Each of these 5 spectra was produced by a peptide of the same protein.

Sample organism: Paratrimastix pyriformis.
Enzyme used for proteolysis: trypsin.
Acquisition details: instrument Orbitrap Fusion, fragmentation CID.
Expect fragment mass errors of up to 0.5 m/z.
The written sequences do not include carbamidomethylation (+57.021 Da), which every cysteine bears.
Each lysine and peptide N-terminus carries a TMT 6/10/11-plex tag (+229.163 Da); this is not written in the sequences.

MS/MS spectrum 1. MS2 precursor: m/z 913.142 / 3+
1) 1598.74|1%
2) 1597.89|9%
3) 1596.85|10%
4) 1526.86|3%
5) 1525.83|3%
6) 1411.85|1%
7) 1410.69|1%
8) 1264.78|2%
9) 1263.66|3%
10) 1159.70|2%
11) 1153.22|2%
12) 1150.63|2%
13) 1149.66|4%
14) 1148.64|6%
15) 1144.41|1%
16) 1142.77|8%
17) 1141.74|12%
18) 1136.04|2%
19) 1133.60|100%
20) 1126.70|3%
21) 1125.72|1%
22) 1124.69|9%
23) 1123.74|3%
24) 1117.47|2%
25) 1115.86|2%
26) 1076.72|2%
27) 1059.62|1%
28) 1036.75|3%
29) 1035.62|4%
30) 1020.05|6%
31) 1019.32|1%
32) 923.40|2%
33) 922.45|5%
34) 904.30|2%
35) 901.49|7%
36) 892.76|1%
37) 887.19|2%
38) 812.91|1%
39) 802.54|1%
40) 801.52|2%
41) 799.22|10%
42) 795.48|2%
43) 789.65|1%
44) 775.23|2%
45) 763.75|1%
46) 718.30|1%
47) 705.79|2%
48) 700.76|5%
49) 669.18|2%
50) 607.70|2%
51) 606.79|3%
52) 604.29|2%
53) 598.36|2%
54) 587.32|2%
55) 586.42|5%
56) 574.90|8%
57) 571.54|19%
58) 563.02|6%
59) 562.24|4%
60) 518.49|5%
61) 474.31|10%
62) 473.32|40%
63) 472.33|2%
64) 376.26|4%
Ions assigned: 376.26: y(1), 473.32: y(2), 586.42: y(3), 1141.74: y(8), 571.54: y(8)++, 606.79: y(9)++, 922.45: b(7), 1035.62: b(8), 1148.64: b(9), 1263.66: b(10), 1410.69: b(11), 705.79: b(11)++, 1525.83: b(12), 1596.85: b(13), 799.22: b(13)++, 1123.74: y(8)-H2O, 474.31: y(2) iso1, 587.32: y(3) iso1, 923.40: b(7) iso1, 1036.75: b(8) iso1, 1142.77: y(8) iso1, 1149.66: b(9) iso1, 1264.78: b(10) iso1, 1411.85: b(11) iso1, 1526.86: b(12) iso1, 1597.89: b(13) iso1
Possible peptides: {"SQSADGFLIDFDAPENTNLPK": "secure"}

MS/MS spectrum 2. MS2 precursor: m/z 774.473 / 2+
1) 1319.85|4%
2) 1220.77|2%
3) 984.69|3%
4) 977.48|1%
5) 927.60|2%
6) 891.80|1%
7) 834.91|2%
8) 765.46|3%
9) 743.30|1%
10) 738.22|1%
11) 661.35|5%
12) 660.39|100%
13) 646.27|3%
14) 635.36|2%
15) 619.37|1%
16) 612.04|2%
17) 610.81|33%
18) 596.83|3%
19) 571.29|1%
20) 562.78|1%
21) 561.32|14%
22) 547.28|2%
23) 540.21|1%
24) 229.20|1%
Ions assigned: 229.20: y(2), 927.60: b(7), 984.69: b(8), 561.32: b(9)++, 1220.77: b(10), 610.81: b(10)++, 1319.85: b(11), 660.39: b(11)++, 765.46: p-H2O++
Possible peptides: {"LTAVEALGHVVPL": "secure"}

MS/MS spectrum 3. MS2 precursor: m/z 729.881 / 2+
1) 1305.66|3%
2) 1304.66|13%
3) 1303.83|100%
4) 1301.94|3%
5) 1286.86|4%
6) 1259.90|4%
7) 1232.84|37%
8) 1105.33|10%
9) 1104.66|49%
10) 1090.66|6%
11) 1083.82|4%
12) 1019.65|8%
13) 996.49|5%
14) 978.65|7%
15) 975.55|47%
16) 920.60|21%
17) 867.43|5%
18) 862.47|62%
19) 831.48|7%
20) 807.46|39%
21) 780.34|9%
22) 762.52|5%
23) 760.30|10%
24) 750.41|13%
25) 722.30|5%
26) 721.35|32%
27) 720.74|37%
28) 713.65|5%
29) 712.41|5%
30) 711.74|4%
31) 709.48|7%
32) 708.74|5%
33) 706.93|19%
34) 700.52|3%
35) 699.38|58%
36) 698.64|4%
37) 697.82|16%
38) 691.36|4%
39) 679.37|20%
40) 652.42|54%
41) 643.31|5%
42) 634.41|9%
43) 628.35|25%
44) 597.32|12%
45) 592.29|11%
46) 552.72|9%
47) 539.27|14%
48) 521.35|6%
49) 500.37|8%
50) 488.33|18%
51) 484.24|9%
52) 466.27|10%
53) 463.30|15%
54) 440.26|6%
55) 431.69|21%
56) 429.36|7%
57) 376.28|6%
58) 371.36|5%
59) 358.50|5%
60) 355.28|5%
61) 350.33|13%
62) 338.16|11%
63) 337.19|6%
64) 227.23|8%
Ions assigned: 227.23: y(2), 355.28: y(3), 484.24: y(4), 597.32: y(5), 760.30: y(6), 831.48: y(7), 429.36: b(3), 500.37: b(4), 628.35: b(5), 699.38: b(6), 862.47: b(7), 975.55: b(8), 1104.66: b(9), 1232.84: b(10), 1303.83: b(11), 337.19: y(3)-H2O, 338.16: y(3)-NH3, 466.27: y(4)-H2O, 720.74: p-H2O++, 700.52: b(6) iso1, 1304.66: b(11) iso1
Possible peptides: {"GAAAQAYLEQAH": "secure"}

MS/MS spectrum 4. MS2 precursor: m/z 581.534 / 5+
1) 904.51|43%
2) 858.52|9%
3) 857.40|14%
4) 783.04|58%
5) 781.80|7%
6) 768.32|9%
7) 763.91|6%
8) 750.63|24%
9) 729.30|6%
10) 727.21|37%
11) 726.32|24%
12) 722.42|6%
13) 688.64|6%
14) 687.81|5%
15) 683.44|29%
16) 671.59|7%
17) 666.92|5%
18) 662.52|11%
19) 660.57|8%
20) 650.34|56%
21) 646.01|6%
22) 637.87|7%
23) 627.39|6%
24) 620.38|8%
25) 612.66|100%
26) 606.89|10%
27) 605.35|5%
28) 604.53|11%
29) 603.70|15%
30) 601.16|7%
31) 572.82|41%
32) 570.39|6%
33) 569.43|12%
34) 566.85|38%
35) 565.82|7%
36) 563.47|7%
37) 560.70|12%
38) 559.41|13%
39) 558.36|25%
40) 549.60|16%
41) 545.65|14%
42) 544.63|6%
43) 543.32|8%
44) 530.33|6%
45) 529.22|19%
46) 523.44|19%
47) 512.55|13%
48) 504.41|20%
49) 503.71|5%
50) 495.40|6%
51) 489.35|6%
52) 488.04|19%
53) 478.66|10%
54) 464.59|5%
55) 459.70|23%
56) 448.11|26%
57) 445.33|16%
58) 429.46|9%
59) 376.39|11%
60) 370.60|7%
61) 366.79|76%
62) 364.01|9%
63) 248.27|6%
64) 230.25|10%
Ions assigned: 376.39: y(1), 504.41: y(2), 549.60: y(5)++, 671.59: y(7)++, 529.22: y(9)+++, 566.85: y(10)+++, 612.66: y(11)+++, 650.34: y(12)+++, 683.44: y(13)+++, 727.21: y(14)+++, 750.63: y(15)+++, 783.04: y(16)+++, 445.33: b(2), 558.36: b(3), 726.32: b(5), 857.40: b(6), 660.57: b(10)++, 858.52: b(6) iso1
Possible peptides: {"TNLPAMVLHLQDEDKHVQK": "secure"}

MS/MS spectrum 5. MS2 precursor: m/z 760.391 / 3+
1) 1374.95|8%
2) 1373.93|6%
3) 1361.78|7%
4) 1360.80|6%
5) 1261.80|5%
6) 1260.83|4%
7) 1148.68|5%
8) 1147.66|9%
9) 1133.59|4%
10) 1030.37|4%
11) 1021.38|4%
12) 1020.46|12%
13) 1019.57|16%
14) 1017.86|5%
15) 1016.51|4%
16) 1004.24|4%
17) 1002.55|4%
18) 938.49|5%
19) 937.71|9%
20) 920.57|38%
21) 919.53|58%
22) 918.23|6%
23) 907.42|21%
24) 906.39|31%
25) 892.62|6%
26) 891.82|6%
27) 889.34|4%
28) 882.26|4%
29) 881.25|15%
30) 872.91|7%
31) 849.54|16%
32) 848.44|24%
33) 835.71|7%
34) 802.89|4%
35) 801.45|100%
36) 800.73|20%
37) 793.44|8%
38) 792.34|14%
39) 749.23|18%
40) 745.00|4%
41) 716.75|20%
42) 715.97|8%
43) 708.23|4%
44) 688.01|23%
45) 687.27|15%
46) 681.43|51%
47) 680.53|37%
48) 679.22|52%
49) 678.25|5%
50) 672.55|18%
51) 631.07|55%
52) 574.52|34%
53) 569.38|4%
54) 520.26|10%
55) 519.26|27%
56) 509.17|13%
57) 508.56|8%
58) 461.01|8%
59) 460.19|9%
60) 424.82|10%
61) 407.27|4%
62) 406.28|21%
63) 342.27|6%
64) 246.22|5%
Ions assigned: 246.22: y(2), 519.26: y(4), 679.22: y(5), 792.34: y(6), 906.39: y(7), 1019.57: y(8), 1360.80: y(11), 680.53: y(11)++, 716.75: y(12)++, 678.25: b(4), 749.23: b(5), 848.44: b(6), 424.82: b(6)++, 919.53: b(7), 460.19: b(7)++, 1016.51: b(8), 1147.66: b(9), 574.52: b(9)++, 1260.83: b(10), 631.07: b(10)++, 1373.93: b(11), 687.27: b(11)++, 881.25: b(14)++, 937.71: b(15)++, 889.34: y(7)-NH3, 1002.55: y(8)-NH3, 406.28: y(3) or a(2), 520.26: y(4) iso1, 793.44: y(6) iso1, 849.54: b(6) iso1, 907.42: y(7) iso1, 920.57: b(7) iso1, 1020.46: y(8) iso1, 1148.68: b(9) iso1
Possible peptides: {"FGDEAVAPMLINICLCAR": "secure"}

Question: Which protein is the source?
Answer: Uncharacterized protein (PAPYR_7483, A0ABQ8UD57).